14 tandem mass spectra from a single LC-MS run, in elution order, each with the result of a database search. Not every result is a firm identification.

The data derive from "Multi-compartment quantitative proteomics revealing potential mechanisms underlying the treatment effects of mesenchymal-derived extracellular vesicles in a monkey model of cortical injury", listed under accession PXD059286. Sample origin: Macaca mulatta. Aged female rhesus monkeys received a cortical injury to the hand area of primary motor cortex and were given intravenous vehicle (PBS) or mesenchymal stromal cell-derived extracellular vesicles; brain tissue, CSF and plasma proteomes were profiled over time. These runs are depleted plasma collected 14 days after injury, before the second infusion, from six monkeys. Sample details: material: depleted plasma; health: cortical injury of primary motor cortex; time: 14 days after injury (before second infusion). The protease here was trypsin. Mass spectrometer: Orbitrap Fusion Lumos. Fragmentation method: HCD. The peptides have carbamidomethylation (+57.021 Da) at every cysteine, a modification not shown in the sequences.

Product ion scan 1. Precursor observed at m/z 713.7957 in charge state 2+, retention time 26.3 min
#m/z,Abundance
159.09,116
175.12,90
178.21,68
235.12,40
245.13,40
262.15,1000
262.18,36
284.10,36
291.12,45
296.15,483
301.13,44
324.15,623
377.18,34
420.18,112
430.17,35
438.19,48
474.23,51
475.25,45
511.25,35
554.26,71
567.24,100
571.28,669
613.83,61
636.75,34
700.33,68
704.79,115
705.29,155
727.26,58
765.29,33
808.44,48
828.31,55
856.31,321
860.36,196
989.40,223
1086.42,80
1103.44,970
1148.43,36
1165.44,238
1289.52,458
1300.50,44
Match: HWNECEPPDSR
Posterior probability: 99%
Competing matches: none
Bond coverage: 10 of 10
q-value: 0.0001
Order not fixed by the main ion series: none
Annotation: y1 175.12, y2 262.15, y3 377.18, y4 474.23, y5 571.28, y6 700.33, y7 860.36, y8 989.40, y9 1103.44, y10 1289.52, b2 324.15, b3 438.19, b4 567.24, b5 727.26, b6 856.31, b9 1165.44, y2-NH3 245.13, y5-NH3 554.26, y9-NH3 1086.42, y10-NH3²⁺ 636.75, b3-H2O 420.18, a2 296.15, a6 828.31, prec-H2O²⁺ 704.79, int WN 301.13, int WNE 430.17, Imm-W 159.09, prec-H2O²⁺ M+1 705.29

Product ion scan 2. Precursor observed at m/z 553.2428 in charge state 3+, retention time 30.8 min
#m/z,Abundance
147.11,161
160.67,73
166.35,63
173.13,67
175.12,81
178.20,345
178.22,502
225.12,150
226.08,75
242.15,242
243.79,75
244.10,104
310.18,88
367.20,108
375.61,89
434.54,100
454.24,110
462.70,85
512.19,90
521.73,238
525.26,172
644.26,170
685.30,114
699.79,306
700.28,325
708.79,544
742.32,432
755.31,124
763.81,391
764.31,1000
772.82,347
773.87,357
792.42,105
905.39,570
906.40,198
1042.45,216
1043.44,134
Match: IQENMHYGCASGYK
Posterior probability: 99%
Competing matches: none
Bond coverage: 12 of 13
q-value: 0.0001
Taxon: Macaca mulatta
Order not fixed by the main ion series: N4-M5
Annotation: y1 147.11, y2 310.18, y3 367.20, y4 454.24, y5 525.26, y6 685.30, y7 742.32, y8 905.39, y9 1042.45, y9²⁺ 521.73, y11²⁺ 644.26, y12²⁺ 708.79, y13²⁺ 772.82, b2 242.15, y12-H2O²⁺ 699.79, y12-NH3²⁺ 700.28, y13-H2O²⁺ 763.81, y13-NH3²⁺ 764.31, b2-NH3 225.12, int ENMH 512.19

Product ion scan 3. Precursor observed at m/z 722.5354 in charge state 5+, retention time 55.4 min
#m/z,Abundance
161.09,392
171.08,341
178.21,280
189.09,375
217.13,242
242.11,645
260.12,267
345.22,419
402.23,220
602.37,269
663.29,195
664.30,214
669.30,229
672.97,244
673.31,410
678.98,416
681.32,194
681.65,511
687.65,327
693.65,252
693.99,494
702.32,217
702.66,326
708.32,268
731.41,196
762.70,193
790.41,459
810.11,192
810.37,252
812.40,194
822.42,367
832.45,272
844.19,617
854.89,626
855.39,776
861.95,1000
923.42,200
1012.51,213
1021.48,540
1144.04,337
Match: TSALSAKSCESNSPFPVHPGTAECCTTEGLERK
Posterior probability: 90%
Competing matches: none
Bond coverage: 10 of 32
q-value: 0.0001
Taxon: Macaca mulatta
Order not fixed by the main ion series: L4-S13, P14-F15, P16-V17, P19-T26, G29-K33
Annotation: y5 602.37, y6 731.41, y7 832.45, y15²⁺ 854.89, y16²⁺ 923.42, y18²⁺ 1021.48, y18³⁺ 681.32, y20³⁺ 762.70, y32⁵⁺ 702.32, b2 189.09, b3 260.12, b2-H2O 171.08, b3-H2O 242.11, a2 161.09, y15²⁺ M+1 855.39

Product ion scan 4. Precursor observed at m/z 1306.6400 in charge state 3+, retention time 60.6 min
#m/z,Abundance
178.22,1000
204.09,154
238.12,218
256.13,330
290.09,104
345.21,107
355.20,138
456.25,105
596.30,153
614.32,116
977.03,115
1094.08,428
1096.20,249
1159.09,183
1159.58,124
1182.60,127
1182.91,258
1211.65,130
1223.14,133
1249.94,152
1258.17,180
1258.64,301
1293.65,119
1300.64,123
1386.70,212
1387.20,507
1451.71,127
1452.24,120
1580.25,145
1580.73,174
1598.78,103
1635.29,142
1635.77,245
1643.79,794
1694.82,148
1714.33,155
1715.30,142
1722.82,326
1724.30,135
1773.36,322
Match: ATTVTGTPCQEWAAQEPHSHRIFTPETNPRAGLEK
Posterior probability: 90%
Competing matches: none
Bond coverage: 9 of 34
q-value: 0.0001
Taxon: Macaca mulatta
Order not fixed by the main ion series: A1-V4, G6-T7, P8-E11, A14-E16, P17-H18, S19-T24, P25-K35
Annotation: y11 1211.65, y17²⁺ 977.03, y19²⁺ 1094.08, y22²⁺ 1258.17, y23²⁺ 1293.65, y24²⁺ 1386.70, y28²⁺ 1643.79, y30²⁺ 1722.82, y31²⁺ 1773.36, y28-NH3²⁺ 1635.29, y30-NH3²⁺ 1714.33, b3-H2O 256.13, b4-H2O 355.20, b5-H2O 456.25, b7-H2O 614.32, prec-H2O³⁺ 1300.64, y24²⁺ M+1 1387.20

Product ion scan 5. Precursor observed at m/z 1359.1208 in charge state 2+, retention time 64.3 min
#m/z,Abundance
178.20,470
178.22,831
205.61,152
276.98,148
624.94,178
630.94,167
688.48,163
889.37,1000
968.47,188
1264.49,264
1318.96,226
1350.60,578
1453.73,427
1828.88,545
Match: CSLRPCDYPDIKHGGLYYESMR
Posterior probability: 60%
Competing matches: none
Annotation: y12 1453.73, y15 1828.88, b7 889.37, b10 1264.49, prec-NH3²⁺ 1350.60

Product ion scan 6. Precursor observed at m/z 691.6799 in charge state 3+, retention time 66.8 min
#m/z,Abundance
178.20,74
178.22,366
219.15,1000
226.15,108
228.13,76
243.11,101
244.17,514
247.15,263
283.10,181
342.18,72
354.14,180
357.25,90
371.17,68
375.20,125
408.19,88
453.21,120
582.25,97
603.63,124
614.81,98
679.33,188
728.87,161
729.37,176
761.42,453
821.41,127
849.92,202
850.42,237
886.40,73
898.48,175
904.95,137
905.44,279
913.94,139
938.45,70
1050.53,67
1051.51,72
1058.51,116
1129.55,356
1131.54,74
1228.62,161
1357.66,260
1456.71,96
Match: FVQGNSIEVACHPGYGLPK
Posterior probability: 90%
Competing matches: none
Bond coverage: 5 of 18
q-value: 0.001
Taxon: Macaca mulatta
Order not fixed by the main ion series: F1-V2, N5-G16, P18-K19
Annotation: y2 244.17, y3 357.25, y15²⁺ 821.41, y16²⁺ 849.92, y17²⁺ 913.94, b2 247.15, b3 375.20, y2-H2O 226.15, y17-H2O²⁺ 904.95, y17-NH3²⁺ 905.44, a2 219.15, int VQ 228.13, y16²⁺ M+1 850.42

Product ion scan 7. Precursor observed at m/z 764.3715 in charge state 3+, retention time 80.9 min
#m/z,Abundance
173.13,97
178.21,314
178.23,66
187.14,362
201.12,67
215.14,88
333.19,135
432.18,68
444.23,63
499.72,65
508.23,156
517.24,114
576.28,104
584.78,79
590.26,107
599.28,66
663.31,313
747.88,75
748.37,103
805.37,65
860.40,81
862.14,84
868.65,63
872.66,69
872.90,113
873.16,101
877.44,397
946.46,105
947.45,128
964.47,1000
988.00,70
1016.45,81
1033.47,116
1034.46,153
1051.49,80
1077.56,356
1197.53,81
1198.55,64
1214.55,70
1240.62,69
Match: QSNNKYAASSYLSLTSDQWK
Posterior probability: 90%
Competing matches: none
Bond coverage: 8 of 19
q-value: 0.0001
Order not fixed by the main ion series: Q1-K5, Y6-S10, L14-T15, D17-Q18, W19-K20
Annotation: y2 333.19, y4 576.28, y5 663.31, y7 877.44, y8 964.47, y9 1077.56, y10 1240.62, y15²⁺ 860.40, b10 1051.49, b11 1214.55, y8-H2O 946.46, y8-NH3 947.45, b10-H2O 1033.47, b10-NH3 1034.46, b10-H2O²⁺ 517.24, b11-NH3 1197.53, int LS-CO 173.13, int LT-CO 187.14, int LS 201.12, int LT 215.14, int TSDQ 432.18

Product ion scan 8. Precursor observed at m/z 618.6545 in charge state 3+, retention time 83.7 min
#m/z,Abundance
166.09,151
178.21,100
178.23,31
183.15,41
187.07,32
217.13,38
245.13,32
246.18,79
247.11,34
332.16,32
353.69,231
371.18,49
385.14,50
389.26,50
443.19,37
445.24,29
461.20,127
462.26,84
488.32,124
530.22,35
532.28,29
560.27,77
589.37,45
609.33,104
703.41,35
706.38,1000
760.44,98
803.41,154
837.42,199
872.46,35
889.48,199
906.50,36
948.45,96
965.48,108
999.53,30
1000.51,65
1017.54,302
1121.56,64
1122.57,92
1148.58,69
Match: KLFVTNGEQMPFSEVK
Posterior probability: 99%
Competing matches: none
Bond coverage: 11 of 15
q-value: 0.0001
Order not fixed by the main ion series: K1-F3, S13-E14, V15-K16
Annotation: y2 246.18, y4 462.26, y5 609.33, y6 706.38, y6²⁺ 353.69, y7 837.42, y8 965.48, b3 389.26, b4 488.32, b5 589.37, b6 703.41, b7 760.44, b8 889.48, b8²⁺ 445.24, b9 1017.54, b10 1148.58, y8-NH3 948.45, b8-NH3 872.46, b9-H2O 999.53, b9-NH3 1000.51, int GE 187.07, int PF-CO 217.13, int PF 245.13, int PFS 332.16, int PFSE 461.20, int PFSEV 560.27

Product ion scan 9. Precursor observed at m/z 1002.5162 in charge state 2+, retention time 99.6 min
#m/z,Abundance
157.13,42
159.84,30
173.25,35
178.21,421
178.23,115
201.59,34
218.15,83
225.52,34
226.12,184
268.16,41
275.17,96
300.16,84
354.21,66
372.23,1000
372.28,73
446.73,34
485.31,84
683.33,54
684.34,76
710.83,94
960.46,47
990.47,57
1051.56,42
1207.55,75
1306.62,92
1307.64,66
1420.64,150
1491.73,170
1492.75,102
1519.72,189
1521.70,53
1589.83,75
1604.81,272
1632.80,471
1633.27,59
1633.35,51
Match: ALDMENFRTEVNVLPGAK
Posterior probability: 90%
Competing matches: none
Bond coverage: 8 of 17
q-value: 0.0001
Order not fixed by the main ion series: A1-D3, M4-E10, A17-K18
Annotation: y2 218.15, y3 275.17, y4 372.23, y5 485.31, b3 300.16, b10 1207.55, b11 1306.62, b12 1420.64, b12²⁺ 710.83, b13 1519.72, b14 1632.80, y4-H2O 354.21, a2 157.13, a13 1491.73, a14 1604.81, int PGA 226.12, int LPG 268.16

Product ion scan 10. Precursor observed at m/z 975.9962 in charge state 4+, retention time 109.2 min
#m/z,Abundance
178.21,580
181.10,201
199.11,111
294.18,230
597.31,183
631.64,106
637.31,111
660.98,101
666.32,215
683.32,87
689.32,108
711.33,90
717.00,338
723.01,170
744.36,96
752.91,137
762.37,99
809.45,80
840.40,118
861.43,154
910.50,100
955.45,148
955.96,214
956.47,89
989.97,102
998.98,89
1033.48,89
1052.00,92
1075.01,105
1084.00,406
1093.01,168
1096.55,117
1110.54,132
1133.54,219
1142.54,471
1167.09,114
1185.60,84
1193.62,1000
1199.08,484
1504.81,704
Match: NM(+15.99)ATRPYSIHAHGVQTESSTVIPTLPGETLTYVWK
Posterior probability: 90%
Competing matches: none
Bond coverage: 10 of 34
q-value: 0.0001
Order not fixed by the main ion series: N1-Q15, T16-E17, S19-T20, P23-L25, G27-E28, L30-K35
Annotation: y6 809.45, y7 910.50, y9 1096.55, y10 1193.62, y10²⁺ 597.31, y13 1504.81, y13²⁺ 752.91, b15²⁺ 840.40, b17²⁺ 955.45, b17³⁺ 637.31, b18²⁺ 998.98, b18³⁺ 666.32, b20²⁺ 1093.01, b21²⁺ 1142.54, b22²⁺ 1199.08, y21-NH3²⁺ 1167.09, b9-NH3 1033.48, b12-H2O²⁺ 689.32, b18-H2O²⁺ 989.97, b20-H2O²⁺ 1084.00, b21-H2O²⁺ 1133.54, int PT-H2O 181.10, int PT 199.11, b17²⁺ M+1 955.96

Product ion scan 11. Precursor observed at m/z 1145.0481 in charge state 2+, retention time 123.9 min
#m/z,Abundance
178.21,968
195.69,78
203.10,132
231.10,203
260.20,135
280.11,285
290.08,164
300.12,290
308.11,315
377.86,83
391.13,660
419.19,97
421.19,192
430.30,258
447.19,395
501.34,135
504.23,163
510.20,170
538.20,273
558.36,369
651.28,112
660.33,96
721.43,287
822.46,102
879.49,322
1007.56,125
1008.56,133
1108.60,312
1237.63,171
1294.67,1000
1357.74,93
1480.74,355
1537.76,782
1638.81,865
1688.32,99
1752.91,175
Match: TECFITGWGETQGTYGAGLLK
Posterior probability: 99%
Competing matches: none
Bond coverage: 17 of 20
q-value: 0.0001
Taxon: Macaca mulatta
Order not fixed by the main ion series: T1-E2, G18-L19, L20-K21
Annotation: y2 260.20, y4 430.30, y5 501.34, y6 558.36, y7 721.43, y8 822.46, y9 879.49, y10 1007.56, y11 1108.60, y12 1237.63, y13 1294.67, y14 1480.74, y15 1537.76, y16 1638.81, b2 231.10, b3 391.13, b4 538.20, b5 651.28, a2 203.10, a4 510.20, int CF-CO 280.11, int EC 290.08, int CF 308.11, int CFI 421.19, y10 M+1 1008.56

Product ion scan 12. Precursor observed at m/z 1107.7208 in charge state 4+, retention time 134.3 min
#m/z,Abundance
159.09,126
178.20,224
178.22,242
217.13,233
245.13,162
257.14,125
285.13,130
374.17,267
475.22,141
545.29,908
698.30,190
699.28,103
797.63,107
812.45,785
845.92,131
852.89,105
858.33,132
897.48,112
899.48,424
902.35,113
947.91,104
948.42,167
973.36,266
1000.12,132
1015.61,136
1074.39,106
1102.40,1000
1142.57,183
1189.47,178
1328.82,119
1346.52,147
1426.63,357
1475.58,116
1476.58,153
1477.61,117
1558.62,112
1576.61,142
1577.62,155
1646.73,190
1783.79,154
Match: HFSYYCDEPFETPSGSYWDYIHCTQDGWSPAVPCLR
Posterior probability: 90%
Competing matches: none
Bond coverage: 11 of 35
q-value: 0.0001
Taxon: Macaca mulatta
Order not fixed by the main ion series: H1-F2, S3-Y5, P9-F10, E11-T12, P13-I21, H22-W28, P30-V32, P33-R36
Annotation: y4 545.29, y7 812.45, y8 899.48, y15 1783.79, y24²⁺ 1426.63, b2 285.13, b5 698.30, b6 858.33, b7 973.36, b8 1102.40, b10 1346.52, b12 1576.61, b25-NH3²⁺ 1577.62, a2 257.14, int PF-CO 217.13, int PF 245.13, int EPF 374.17, int PFET 475.22, Imm-W 159.09

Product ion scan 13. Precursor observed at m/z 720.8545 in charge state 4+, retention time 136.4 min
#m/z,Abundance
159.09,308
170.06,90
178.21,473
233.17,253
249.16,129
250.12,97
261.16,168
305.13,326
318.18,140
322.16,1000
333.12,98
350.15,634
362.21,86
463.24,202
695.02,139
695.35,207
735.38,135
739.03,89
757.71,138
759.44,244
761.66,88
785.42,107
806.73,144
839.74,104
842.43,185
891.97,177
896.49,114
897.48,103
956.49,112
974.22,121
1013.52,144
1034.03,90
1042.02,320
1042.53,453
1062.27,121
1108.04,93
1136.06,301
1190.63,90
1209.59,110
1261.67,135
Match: WYLFGMGNEVDVHAAFFHGQVLTNK
Posterior probability: 99%
Competing matches: none
Bond coverage: 15 of 24
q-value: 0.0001
Order not fixed by the main ion series: W1-Y2, G5-M6, D11-V12, H13-A14, G19-L22, N24-K25
Annotation: y2 261.16, y3 362.21, y7 759.44, y8 896.49, y10 1190.63, y11 1261.67, y13²⁺ 735.38, y15²⁺ 842.43, y16²⁺ 891.97, y17²⁺ 956.49, y18²⁺ 1013.52, y19²⁺ 1042.02, y19³⁺ 695.02, y21²⁺ 1136.06, y21³⁺ 757.71, y22²⁺ 1209.59, y22³⁺ 806.73, b2 350.15, b3 463.24, a2 322.16, int LFG 318.18, Imm-W 159.09, y19³⁺ M+1 695.35, y19²⁺ M+1 1042.53

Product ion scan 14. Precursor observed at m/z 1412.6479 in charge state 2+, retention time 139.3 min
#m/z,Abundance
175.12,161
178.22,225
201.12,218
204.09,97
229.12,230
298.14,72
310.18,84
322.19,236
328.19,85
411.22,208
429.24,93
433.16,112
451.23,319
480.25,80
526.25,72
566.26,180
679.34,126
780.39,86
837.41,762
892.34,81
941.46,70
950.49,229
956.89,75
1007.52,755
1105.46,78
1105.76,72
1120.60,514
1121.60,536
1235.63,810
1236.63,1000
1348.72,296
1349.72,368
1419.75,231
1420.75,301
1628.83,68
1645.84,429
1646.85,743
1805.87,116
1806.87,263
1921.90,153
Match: EVVTSEDGSDCPEAIDLGIGTLDEFR
Posterior probability: 99%
Competing matches: none
Bond coverage: 18 of 25
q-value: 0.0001
Order not fixed by the main ion series: E1-V2, S5-D10, P12-E13
Annotation: y1 175.12, y2 322.19, y3 451.23, y4 566.26, y5 679.34, y6 780.39, y7 837.41, y8 950.49, y9 1007.52, y10 1120.60, y11 1235.63, y12 1348.72, y13 1419.75, y15 1645.84, y16 1805.87, b2 229.12, b3 328.19, b4 429.24, y15-NH3 1628.83, b3-H2O 310.18, b4-H2O 411.22, a2 201.12, int PEA 298.14, int TSED 433.16, int PEAID 526.25, y10 M+1 1121.60, y11 M+1 1236.63, y12 M+1 1349.72, y13 M+1 1420.75, y15 M+1 1646.85